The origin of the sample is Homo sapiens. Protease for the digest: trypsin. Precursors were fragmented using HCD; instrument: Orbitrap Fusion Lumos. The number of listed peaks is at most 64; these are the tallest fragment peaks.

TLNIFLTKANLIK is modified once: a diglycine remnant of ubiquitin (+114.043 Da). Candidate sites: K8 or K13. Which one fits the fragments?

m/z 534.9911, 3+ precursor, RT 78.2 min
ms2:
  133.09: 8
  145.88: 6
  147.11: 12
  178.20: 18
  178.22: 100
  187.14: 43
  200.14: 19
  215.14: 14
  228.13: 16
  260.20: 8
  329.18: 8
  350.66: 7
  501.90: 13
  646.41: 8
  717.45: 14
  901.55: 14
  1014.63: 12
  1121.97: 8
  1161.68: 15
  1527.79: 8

When tested against y1 at 147.11 and y2 at 260.20, the placement at K8 holds and the placement at K13 does not. Site = K8; peptide = TLNIFLTK(+114.04)ANLIK.

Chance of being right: 0.99
Annotated peaks:
m/z 147.11: y1
m/z 187.14: y3^2
m/z 215.14: b2
m/z 260.20: y2
m/z 329.18: b3
m/z 901.55: y7
m/z 1014.63: y8
m/z 1161.68: y9